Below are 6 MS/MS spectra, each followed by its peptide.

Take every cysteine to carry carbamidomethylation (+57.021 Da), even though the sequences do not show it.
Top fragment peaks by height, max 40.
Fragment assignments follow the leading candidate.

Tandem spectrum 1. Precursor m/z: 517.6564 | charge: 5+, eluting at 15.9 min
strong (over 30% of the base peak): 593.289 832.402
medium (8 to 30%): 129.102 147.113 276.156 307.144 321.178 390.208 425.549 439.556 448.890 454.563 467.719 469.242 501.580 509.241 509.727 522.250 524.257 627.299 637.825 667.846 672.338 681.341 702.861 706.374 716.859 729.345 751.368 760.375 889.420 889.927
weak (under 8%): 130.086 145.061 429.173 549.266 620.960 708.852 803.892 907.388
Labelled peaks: 147.113 y1, 321.178 y3, 522.250 y5, 593.289 y6, 706.374 y7, 637.825 b11^2+, 425.549 b11^3+, 681.341 b12^2+, 454.563 b12^3+, 716.859 b13^2+, 760.375 b14^2+, 803.892 b15^2+, 832.402 b16^2+, 889.420 b17^2+, 129.102 y1-18, 130.086 y1-17, 524.257 y11-18^2+, 672.338 b12-18^2+, 751.368 b14-18^2+, 145.061 int. SG, 889.927 b17^2+ M+1
Putative peptide: KMQSRRSQSANSASSGNTIASNSSK
Probability: 99%
Error: +1.4 ppm; Explained intensity: 68%; Bonds covered: 12 of 24; Protein match: AT-rich interactive domain-containing protein 4A isoform X2 (LOC113504862, A0A7E5WQX1); Measured neutral mass: 2583.246 Da

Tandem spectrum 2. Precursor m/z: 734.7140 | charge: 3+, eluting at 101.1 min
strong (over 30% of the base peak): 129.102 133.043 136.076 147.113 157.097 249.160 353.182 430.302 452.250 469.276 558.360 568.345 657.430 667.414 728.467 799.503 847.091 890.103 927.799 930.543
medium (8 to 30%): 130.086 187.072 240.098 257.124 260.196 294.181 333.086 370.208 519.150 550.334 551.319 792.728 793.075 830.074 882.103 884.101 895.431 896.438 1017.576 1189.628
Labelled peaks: 147.113 y1, 260.196 y2, 430.302 y4, 558.360 y5, 657.430 y6, 728.467 y7, 799.503 y8, 930.543 y9, 1017.576 y10, 1189.628 y12, 257.124 b2, 370.208 b3, 469.276 b4, 568.345 b5, 667.414 b6, 129.102 y1-18, 130.086 y1-17, 240.098 b2-17, 353.182 b3-17, 452.250 b4-17, 550.334 b5-18, 551.319 b5-17, 157.097 int. VG, 187.072 int. GE, 333.086 int. CGD, 133.043 imm. C(cam)
Putative peptide: QQLVVVGECGDSMAAVQGLLK
Probability: 99%
Error: +0.8 ppm; Explained intensity: 68%; Bonds covered: 15 of 20; Protein match: Spectrin alpha chain isoform X1 (LOC113494614, A0A7E5VKL6); Measured neutral mass: 2201.120 Da

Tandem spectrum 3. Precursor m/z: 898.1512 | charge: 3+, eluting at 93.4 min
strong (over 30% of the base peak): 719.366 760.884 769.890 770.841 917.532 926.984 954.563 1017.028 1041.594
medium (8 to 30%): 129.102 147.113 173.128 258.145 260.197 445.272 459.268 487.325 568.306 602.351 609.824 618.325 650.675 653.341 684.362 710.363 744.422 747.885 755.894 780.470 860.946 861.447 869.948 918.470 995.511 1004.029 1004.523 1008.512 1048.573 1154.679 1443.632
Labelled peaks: 147.113 y1, 260.197 y2, 487.325 y4, 602.351 y5, 744.422 y7, 954.563 y9, 1041.594 y10, 1154.679 y11, 258.145 b3, 780.470 b8, 917.532 b9, 459.268 b9^2+, 1048.573 b10, 568.306 b11^2+, 719.366 b14^2+, 769.890 b15^2+, 869.948 b17^2+, 918.470 b18^2+, 129.102 y1-18, 609.824 b12-18^2+, 653.341 b13-18^2+, 710.363 b14-18^2+, 760.884 b15-18^2+, 860.946 b17-18^2+, 173.128 a2, 861.447 b17-18^2+ M+1
Putative peptide: SLGLPRGVHMSTSNTISPLAADLNLK
Probability: 99%
Error: -2.2 ppm; Explained intensity: 70%; Bonds covered: 15 of 25; Protein match: Protein PRRC2C-like (LOC113493000, A0A7E5VE28); Measured neutral mass: 2691.432 Da

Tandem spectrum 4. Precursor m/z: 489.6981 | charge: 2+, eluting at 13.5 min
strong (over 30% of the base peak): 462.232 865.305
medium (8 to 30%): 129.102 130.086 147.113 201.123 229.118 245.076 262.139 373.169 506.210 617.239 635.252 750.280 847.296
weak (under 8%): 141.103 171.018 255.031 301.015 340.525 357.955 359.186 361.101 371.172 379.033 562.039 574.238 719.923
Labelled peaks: 147.113 y1, 262.139 y2, 506.210 y4, 635.252 y5, 750.280 y6, 865.305 y7, 229.118 b2, 129.102 y1-18, 130.086 y1-17, 373.169 y3-18, 617.239 y5-18, 847.296 y7-18, 201.123 a2, 245.076 int. DE
Putative peptide: IDDEDEDK
Probability: 99%
Error: -0.9 ppm; Explained intensity: 70%; Bonds covered: 6 of 7; Protein match: alpha-1,2-Mannosidase (LOC113495555, A0A7E5VP90); Measured neutral mass: 977.382 Da

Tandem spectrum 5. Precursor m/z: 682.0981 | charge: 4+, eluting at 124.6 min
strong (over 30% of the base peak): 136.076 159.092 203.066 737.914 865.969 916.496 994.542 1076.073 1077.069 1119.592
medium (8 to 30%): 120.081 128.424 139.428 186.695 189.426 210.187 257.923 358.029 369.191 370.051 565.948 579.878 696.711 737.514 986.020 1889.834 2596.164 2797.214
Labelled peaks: 865.969 y14^2+, 916.496 y15^2+, 994.542 y17^2+, 1076.073 y18^2+, 1119.592 y19^2+, 203.066 b2, 986.020 y17-17^2+, 120.081 imm. F, 136.076 imm. Y, 159.092 imm. W
Putative peptide: SDVWSYGVTAWEIFTRARQEVPK
Probability: 90%
Error: -1.0 ppm; Explained intensity: 54%; Bonds covered: 6 of 22; Protein match: non-specific protein-tyrosine kinase (LOC113495033, A0A7E5VM51); Measured neutral mass: 2724.363 Da

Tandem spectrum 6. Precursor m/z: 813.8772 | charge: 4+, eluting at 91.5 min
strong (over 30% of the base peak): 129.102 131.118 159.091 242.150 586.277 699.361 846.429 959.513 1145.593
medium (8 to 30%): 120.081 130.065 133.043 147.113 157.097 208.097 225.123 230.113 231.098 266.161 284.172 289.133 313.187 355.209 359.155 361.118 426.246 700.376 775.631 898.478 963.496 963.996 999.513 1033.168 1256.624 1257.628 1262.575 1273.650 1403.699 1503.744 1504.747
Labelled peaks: 147.113 y1, 284.172 y2, 355.209 y3, 426.246 y4, 586.277 y5, 699.361 y6, 846.429 y7, 959.513 y8, 1145.593 y9, 1273.650 y10, 1503.744 y12, 242.150 b2, 313.187 b3, 129.102 y1-18, 266.161 y2-18, 1256.624 y10-17, 225.123 b2-17, 230.113 int. TQ, 231.098 int. ET, 289.133 int. CK, 359.155 int. TEQ, 361.118 int. AEC, 120.081 imm. F, 133.043 imm. C(cam), 159.091 imm. W, 1257.628 y10-17 M+1, 1504.747 y12 M+1
Putative peptide: LQAECKPETCTQMTATEQWIFLCAAHK
Probability: 99%
Error: -2.3 ppm; Explained intensity: 78%; Bonds covered: 13 of 26; Protein match: MOB kinase activator-like 4 (LOC113504427, A0A7E5WQ84); Measured neutral mass: 3251.480 Da

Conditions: This sample is of Trichoplusia ni origin. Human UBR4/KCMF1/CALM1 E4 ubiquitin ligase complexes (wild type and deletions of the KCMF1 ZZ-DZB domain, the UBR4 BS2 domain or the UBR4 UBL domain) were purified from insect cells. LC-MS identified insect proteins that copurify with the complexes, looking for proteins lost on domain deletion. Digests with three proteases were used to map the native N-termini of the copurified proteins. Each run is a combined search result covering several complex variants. Conditions of this sample: strain: High Five cells; material: purified recombinant human UBR4/KCMF1/CALM1 complex with copurified insect proteins; extract: HisTrap affinity and size-exclusion purification. The digest was prepared with trypsin. Fragmentation: HCD; instrument: Orbitrap Exploris 480.